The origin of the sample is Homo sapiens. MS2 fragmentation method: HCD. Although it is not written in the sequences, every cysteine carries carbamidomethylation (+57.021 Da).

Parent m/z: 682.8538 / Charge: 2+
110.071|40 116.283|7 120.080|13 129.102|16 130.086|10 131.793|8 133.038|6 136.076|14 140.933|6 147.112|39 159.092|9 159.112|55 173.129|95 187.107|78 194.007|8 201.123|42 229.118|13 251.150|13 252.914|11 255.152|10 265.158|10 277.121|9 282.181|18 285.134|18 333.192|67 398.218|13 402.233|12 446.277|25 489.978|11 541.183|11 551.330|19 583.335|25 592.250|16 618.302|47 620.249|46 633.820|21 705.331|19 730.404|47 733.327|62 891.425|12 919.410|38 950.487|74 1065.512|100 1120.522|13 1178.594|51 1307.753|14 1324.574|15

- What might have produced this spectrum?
  VSLDGYFHLWK, probability 99%

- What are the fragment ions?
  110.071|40[H immonium] 116.283|7[n/a] 120.080|13[F immonium] 129.102|16[y1-H2O] 130.086|10[y1-NH3] 131.793|8[n/a] 133.038|6[n/a] 136.076|14[Y immonium] 140.933|6[n/a] 147.112|39[y1] 159.092|9[W immonium] 159.112|55[a2] 173.129|95[internal SL-CO] 187.107|78[b2] 194.007|8[n/a] 201.123|42[internal SL] 229.118|13[internal LD] 251.150|13[internal HL] 252.914|11[n/a] 255.152|10[n/a] 265.158|10[n/a] 277.121|9[n/a] 282.181|18[b3-H2O] 285.134|18[internal FH] 333.192|67[y2] 398.218|13[internal FHL] 402.233|12[n/a] 446.277|25[y3] 489.978|11[n/a] 541.183|11[n/a] 551.330|19[n/a] 583.335|25[y4] 592.250|16[n/a] 618.302|47[n/a] 620.249|46[n/a] 633.820|21[n/a] 705.331|19[n/a] 730.404|47[y5] 733.327|62[n/a] 891.425|12[n/a] 919.410|38[n/a] 950.487|74[y7] 1065.512|100[y8] 1120.522|13[n/a] 1178.594|51[y9] 1307.753|14[n/a] 1324.574|15[n/a]

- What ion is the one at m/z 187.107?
  m/z 187.107 represents b2, namely the first 2 residues (VS), charge 1+.

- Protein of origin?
  DDB1- and CUL4-associated factor 12 (DCAF12, Q5T6F0), residues 270 to 280 (not unique: other genes encoding it, 2).

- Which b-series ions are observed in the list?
  b2.

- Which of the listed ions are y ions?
  y1, y2, y3, y4, y5, y7, y8 and y9.